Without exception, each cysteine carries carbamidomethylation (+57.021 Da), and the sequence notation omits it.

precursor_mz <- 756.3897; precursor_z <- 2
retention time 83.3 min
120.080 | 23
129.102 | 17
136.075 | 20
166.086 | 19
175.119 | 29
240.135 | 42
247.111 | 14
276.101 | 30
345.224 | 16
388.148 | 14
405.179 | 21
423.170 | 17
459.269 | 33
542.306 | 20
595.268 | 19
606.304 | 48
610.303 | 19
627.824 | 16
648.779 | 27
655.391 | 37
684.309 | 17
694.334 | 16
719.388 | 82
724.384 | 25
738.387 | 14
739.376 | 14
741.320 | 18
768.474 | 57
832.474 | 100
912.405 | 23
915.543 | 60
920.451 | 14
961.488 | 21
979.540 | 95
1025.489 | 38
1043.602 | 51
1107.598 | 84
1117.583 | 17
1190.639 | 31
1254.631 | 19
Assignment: ASVM[Oxidation]QFLLM[Oxidation]NGLR
Match probability: 99%
Mods: oxidation on M4 and oxidation on M9
Theoretical neutral mass: 1510.7636 Da
Precursor mass error: +0.8 ppm
Matched intensity: 72%
Bonds covered: 9 of 12
Protein: mTERF protein (KIW84_030751, A0A9D4XPB4)
Organism: Pisum sativum
Annotated peaks: [(120.080, "immonium F"), (175.119, "y1"), (240.135, "b3-18"), (247.111, "internal VM[Oxidation]"), (276.101, "internal M[Oxidation]Q"), (345.224, "y3"), (405.179, "b4"), (423.170, "internal M[Oxidation]QF"), (459.269, "y4"), (542.306, "y5-64"), (606.304, "y5"), (627.824, "y10^2"), (655.391, "y6-64"), (719.388, "y6"), (768.474, "y7-64"), (832.474, "y7"), (915.543, "y8-64"), (979.540, "y8"), (1043.602, "y9-64"), (1107.598, "y9"), (1190.639, "y10-64"), (1254.631, "y10")]

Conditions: The origin of the sample is Lathyrus oleraceus. Sample conditions: material: chloroplast membrane fraction; extract: sucrose gradient membrane fraction, in-gel tryptic digest. Enzymatic digestion was performed using trypsin. Instrument for these spectra: Orbitrap Eclipse.